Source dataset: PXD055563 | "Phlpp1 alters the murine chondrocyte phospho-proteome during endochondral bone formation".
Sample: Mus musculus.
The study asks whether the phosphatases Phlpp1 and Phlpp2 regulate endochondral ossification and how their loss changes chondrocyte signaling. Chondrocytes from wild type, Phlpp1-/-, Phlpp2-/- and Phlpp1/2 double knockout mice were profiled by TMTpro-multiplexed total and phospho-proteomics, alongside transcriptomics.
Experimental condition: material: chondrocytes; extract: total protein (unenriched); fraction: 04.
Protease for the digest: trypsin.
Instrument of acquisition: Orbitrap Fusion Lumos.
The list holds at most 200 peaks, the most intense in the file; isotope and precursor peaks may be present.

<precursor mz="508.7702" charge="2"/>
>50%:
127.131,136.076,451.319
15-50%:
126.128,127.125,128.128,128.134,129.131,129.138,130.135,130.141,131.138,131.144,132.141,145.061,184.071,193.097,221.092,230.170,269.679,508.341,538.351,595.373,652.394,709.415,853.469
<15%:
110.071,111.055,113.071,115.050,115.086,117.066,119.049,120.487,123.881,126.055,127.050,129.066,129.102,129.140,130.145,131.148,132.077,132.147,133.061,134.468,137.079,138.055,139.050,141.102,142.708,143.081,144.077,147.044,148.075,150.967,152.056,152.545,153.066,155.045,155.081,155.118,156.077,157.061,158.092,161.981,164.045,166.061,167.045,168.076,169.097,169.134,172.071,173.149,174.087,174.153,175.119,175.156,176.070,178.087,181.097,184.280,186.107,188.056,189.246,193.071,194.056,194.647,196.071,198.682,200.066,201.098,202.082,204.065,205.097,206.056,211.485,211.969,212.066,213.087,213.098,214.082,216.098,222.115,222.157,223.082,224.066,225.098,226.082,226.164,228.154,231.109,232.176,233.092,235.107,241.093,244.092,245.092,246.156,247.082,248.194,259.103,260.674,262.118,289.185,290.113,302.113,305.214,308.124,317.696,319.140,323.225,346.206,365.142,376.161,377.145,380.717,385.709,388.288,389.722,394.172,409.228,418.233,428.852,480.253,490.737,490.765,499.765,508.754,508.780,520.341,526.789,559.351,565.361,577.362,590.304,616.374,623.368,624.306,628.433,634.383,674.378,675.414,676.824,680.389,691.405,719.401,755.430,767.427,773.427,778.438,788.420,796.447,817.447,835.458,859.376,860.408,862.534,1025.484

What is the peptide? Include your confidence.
{"YGSGGGSK[+304.2071]": "near certain"}

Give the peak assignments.
115.050 GG internal, 117.066 GS-CO internal, 126.128 tag reporter, 127.050 GS-H2O internal, 127.125 tag reporter, 127.131 tag reporter, 128.128 tag reporter, 128.134 tag reporter, 129.131 tag reporter, 129.138 tag reporter, 129.140 tag reporter, 130.135 tag reporter, 130.141 tag reporter, 130.145 tag reporter, 131.138 tag reporter, 131.144 tag reporter, 131.148 tag reporter, 132.141 tag reporter, 132.147 tag reporter, 136.076 Imm-Y, 137.079 Imm-Y iso1, 145.061 GS internal, 172.071 GGG internal, 184.071 GSG-H2O internal, 193.097 a(2)+, 202.082 GSG internal, 221.092 b(2)+, 259.103 GSGG internal, 290.113 b(3)-H2O+, 305.214 tag ion, 308.124 b(3)+, 317.696 y(4)-H2O++, 346.206 y(5)-H2O++, 365.142 b(4)+, 389.722 y(6)-H2O++, 418.233 y(7)-H2O++, 451.319 y(1)+, 499.765 parent-H2O++, 520.341 y(2)-H2O+, 538.351 y(2)+, 577.362 y(3)-H2O+, 595.373 y(3)+, 634.383 y(4)-H2O+, 652.394 y(4)+, 691.405 y(5)-H2O+, 709.415 y(5)+, 778.438 y(6)-H2O+, 796.447 y(6)+, 835.458 y(7)-H2O+, 853.469 y(7)+

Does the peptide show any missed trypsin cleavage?
No, none.

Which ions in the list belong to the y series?
y1, y2, y3, y4, y5, y6 and y7.

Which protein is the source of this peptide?
Keratin, type II cytoskeletal 2 epidermal (KRT2, P35908, Homo sapiens), residues 573 to 580.

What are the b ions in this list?
b2, b3 and b4.